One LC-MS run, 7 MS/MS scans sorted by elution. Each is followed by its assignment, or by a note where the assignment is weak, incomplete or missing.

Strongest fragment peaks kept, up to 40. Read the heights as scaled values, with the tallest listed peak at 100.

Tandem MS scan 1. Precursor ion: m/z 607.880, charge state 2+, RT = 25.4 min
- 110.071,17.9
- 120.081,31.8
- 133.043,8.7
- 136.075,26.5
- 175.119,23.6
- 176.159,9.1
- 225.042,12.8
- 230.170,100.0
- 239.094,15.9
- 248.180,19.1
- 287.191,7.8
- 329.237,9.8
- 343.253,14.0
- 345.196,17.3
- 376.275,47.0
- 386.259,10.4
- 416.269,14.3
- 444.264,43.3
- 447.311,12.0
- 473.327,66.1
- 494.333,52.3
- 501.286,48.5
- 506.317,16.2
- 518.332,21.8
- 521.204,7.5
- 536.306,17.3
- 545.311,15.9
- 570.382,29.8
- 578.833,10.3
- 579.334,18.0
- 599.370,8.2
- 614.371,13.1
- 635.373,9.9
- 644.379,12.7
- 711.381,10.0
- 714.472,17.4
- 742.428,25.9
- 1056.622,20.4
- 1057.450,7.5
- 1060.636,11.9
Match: [TMT6plex]-GVDIQPK[TMT6plex]
Estimated probability: 99%
Assigned peaks: 376.275 y1, 473.327 y2, 714.472 y4, 287.191 b1, 386.259 b2, 501.286 b3, 614.371 b4, 742.428 b5, 599.370 precursor-17^2+, 230.170 cleaved tag

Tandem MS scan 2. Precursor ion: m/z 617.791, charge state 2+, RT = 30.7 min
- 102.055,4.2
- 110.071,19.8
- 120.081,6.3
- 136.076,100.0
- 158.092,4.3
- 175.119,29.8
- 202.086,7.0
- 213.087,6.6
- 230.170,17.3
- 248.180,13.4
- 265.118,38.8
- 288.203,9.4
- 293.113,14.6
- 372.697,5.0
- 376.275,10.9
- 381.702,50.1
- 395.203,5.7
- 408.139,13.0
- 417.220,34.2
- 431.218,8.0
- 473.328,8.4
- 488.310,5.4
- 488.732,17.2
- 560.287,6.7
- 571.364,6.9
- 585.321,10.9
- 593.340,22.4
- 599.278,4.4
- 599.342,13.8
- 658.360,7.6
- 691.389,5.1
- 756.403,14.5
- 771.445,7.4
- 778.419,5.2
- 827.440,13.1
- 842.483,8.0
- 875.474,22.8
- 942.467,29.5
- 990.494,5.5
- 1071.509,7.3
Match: YEDAYGFTLR
Estimated probability: 99%
Assigned peaks: 175.119 y1, 288.203 y2, 593.340 y5, 756.403 y6, 827.440 y7, 942.467 y8, 1071.509 y9, 293.113 b2, 408.139 b3, 158.092 y1-17, 265.118 a2, 102.055 imm(E), 120.081 imm(F), 136.076 imm(Y)

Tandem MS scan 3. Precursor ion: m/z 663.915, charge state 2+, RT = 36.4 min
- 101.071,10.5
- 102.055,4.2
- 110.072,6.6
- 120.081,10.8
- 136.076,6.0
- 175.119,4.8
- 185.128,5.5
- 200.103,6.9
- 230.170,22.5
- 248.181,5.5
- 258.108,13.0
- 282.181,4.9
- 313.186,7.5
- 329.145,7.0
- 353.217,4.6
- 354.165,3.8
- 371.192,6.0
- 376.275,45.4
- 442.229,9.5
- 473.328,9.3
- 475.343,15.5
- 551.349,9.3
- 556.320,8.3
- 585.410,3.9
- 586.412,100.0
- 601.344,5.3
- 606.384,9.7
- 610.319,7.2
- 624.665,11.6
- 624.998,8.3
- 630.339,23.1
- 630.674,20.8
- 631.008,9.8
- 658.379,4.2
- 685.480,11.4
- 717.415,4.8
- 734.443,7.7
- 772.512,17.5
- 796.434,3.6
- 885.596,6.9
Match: LAQELSVPLK[TMT6plex]
Estimated probability: 99%
Assigned peaks: 376.275 y1, 586.412 y3, 685.480 y4, 772.512 y5, 885.596 y6, 185.128 b2, 313.186 b3, 442.229 b4, 200.103 internal AQ, 258.108 internal QE, 329.145 internal AQE, 371.192 internal QEL, 101.071 imm(Q), 102.055 imm(E), 230.170 cleaved tag

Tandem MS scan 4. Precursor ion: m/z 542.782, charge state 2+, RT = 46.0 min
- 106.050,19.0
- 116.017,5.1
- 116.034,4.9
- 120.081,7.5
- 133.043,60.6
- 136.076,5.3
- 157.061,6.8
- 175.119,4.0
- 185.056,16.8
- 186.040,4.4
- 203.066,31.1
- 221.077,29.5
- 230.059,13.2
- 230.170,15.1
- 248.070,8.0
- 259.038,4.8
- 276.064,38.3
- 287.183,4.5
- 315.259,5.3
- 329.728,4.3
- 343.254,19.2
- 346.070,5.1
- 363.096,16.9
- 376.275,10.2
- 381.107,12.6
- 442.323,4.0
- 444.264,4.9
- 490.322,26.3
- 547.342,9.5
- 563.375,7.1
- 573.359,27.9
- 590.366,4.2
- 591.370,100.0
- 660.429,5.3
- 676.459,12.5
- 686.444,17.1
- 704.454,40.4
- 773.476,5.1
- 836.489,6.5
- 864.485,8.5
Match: [TMT6plex]-LFTIC[Carbamidomethyl]DS
Estimated probability: 99%
Assigned peaks: 106.050 y1, 221.077 y2, 381.107 y3, 343.254 b1, 490.322 b2, 591.370 b3, 704.454 b4, 864.485 b5, 203.066 y2-18, 363.096 y3-18, 573.359 b3-18, 686.444 b4-18, 315.259 a1, 563.375 a3, 676.459 a4, 836.489 a5, 248.070 internal C[Carbamidomethyl]D-28, 276.064 internal C[Carbamidomethyl]D, 120.081 imm(F), 133.043 imm(C(cam)), 230.170 cleaved tag

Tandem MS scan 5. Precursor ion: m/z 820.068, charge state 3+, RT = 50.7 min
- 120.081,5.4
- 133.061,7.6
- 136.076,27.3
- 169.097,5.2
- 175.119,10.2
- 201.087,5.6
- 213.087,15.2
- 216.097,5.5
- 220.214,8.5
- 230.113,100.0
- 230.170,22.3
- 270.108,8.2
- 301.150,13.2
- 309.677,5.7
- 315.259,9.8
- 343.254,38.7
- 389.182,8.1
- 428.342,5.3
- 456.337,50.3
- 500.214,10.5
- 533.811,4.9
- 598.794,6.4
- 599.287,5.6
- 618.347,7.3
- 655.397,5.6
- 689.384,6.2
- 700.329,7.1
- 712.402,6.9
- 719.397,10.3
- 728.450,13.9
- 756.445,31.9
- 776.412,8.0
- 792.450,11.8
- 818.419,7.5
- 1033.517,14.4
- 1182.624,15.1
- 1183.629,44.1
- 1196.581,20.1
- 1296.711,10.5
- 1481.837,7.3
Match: [TMT6plex]-QLM[Oxidation]AESQYPDGFTVTMIAPN
Estimated probability: 85%
Assigned peaks: 133.061 y1, 230.113 y2, 301.150 y3, 618.347 b3, 689.384 b4, 818.419 b5, 1033.517 b7, 1196.581 b8, 213.087 y2-17, 270.108 internal PDG, 389.182 internal QYP, 120.081 imm(F), 136.076 imm(Y), 230.170 cleaved tag

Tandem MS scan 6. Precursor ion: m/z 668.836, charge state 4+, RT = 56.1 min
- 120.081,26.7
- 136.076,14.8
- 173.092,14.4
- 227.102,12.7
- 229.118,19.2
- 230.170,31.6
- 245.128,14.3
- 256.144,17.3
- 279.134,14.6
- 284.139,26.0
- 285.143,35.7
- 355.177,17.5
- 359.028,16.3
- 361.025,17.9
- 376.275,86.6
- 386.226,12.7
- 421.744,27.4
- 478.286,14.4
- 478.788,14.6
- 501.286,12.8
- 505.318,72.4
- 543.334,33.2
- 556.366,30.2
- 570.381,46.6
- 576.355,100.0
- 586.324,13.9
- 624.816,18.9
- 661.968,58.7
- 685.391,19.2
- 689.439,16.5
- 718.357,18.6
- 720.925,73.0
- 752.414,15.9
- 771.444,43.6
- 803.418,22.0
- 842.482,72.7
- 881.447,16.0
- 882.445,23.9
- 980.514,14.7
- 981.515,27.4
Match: [TMT6plex]-EAILDAIATAESTGEEDIAEK[TMT6plex] with a calcium ion in place of two protons (+37.947 Da) (unlocalised)
Estimated probability: 40%
Assigned peaks: 376.275 y1, 505.318 y2, 576.355 y3, 689.439 y4, 543.334 b3, 771.444 b5, 842.482 b6, 230.170 cleaved tag

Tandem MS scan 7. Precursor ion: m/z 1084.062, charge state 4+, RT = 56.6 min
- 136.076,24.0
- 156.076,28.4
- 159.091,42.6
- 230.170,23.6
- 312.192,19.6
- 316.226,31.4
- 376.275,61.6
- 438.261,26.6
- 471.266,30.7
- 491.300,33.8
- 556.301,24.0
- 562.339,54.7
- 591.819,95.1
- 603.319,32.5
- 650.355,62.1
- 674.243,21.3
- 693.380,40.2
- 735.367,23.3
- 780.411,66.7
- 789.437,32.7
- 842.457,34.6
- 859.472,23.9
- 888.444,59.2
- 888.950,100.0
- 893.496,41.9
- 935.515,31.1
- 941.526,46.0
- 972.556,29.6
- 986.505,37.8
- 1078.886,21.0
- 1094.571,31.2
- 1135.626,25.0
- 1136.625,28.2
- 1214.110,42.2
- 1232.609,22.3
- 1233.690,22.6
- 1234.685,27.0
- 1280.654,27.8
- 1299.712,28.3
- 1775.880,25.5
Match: [TMT6plex]-QGENAIVSTAVGEQYLPAGPDSP[Oxidation]LPEATC[Carbamidomethyl]GAILSMADK[TMT6plex] isolated at M+1
Estimated probability: 15%
Could also be: [TMT6plex]-QGENAIVSTAVGEQYLPAGPDSPLP[Oxidation]EATC[Carbamidomethyl]GAILSMADK[TMT6plex] isolated at M+1 (confidence 15%); [TMT6plex]-QGENAIVSTAVGEQYLPAGP[Oxidation]DSPLPEATC[Carbamidomethyl]GAILSMADK[TMT6plex] isolated at M+1 (confidence 15%); [TMT6plex]-QGENAIVSTAVGEQYLP[Oxidation]AGPDSPLPEATC[Carbamidomethyl]GAILSMADK[TMT6plex] isolated at M+1 (confidence 15%)
These differ only in where the modification sits.
Assigned peaks (top candidate): 376.275 y1, 491.300 y2, 562.339 y3, 693.380 y4, 780.411 y5, 893.496 y6, 842.457 b6, 941.526 b7, 1299.712 b11, 136.076 imm(Y), 230.170 cleaved tag

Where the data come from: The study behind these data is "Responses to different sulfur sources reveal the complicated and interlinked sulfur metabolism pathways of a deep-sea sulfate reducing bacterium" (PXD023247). Derived from Oceanidesulfovibrio marinus. The sample: run type: fraction series; strain: CS1; material: cells. Peptides were produced with trypsin as the protease. Mass spectrometer: Q Exactive Plus. Fragmentation method: HCD.